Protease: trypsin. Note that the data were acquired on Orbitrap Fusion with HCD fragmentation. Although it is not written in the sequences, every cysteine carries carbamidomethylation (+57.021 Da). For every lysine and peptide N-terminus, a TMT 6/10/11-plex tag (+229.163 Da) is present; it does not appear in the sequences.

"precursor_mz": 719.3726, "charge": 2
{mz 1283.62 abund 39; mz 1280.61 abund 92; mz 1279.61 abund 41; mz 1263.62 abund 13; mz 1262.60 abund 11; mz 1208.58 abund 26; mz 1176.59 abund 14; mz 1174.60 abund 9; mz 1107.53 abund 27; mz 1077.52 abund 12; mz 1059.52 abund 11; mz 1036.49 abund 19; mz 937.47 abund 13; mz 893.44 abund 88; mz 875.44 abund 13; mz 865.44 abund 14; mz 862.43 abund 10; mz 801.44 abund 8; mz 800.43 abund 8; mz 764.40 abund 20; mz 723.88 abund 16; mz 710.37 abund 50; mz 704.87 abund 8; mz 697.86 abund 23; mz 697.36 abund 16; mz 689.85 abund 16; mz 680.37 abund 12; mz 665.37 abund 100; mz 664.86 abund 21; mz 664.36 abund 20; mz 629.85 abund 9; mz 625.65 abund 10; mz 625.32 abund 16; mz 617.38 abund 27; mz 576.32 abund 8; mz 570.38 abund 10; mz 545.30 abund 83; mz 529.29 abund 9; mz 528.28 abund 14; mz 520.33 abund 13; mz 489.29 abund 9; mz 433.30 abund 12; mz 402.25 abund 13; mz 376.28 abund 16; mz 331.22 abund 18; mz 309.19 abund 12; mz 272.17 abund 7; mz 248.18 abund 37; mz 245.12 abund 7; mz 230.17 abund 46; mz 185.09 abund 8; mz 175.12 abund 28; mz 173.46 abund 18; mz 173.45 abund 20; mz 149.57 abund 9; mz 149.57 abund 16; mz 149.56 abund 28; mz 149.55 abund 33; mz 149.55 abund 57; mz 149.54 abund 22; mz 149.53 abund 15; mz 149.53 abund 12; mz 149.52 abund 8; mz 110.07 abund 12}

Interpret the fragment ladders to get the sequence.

Precursor m/z = 719.3726, charge = 2+, neutral mass = 1436.731 Da.

y ladder as read from the C-terminus, with water plus a proton (19.018) as the base:
y1 175.12: +156.10 = R
y(n) 545.30: +370.18 = unidentified residues
y(n) 862.43: +317.13 = a gap, perhaps M + W
y(n) 1036.49: +174.06 = maybe S + S
y(n) 1107.53: +71.04 = A
From the final y ion to the whole peptide (MH+): 330.21 = T with the terminal +229.16

The b series goes from the N-terminus, and its starting value is a proton (1.007):
b1 331.22: +330.21 = T with the terminal +229.16
b2 402.25: +71.03 = A
b3 489.29: +87.04 = S
b4 576.32: +87.03 = S
b6 764.40: +188.08 = a gap, perhaps G + M, or S + T
b7 893.44: +129.04 = E
b9 1077.52: +184.08 = a gap, perhaps P + S
b10 1176.59: +99.07 = V
b11 1263.62: +87.03 = S
Mass difference, last b ion to MH+ minus H2O: 156.11 = R

The steps fix TASS[gap 188.08]E[gap 184.08]VSR, where a mass stands for residues that they leave open.

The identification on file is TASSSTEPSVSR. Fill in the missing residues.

ST weighs 188.080, for the gap of 188.08.
PS weighs 184.085, for the gap of 184.08.
The peptide's calculated mass is 1436.731 Da.

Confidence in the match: 99%
Annotated peaks: 893.44 -> b7 | 545.30 -> y5 | 710.37 -> precursor-H2O++ | 230.17 -> whole tag | 175.12 -> y1 | 1107.53 -> y11 | 764.40 -> b6 | 1036.49 -> y10 | 331.22 -> b1 | 865.44 -> a7 | 1176.59 -> b10 | 528.28 -> y5-NH3 | 402.25 -> b2 | 875.44 -> b7-H2O | 1263.62 -> b11 | 1077.52 -> b9 | 1059.52 -> b9-H2O | 862.43 -> y8 | 489.29 -> b3 | 576.32 -> b4 | 245.12 -> y2-NH3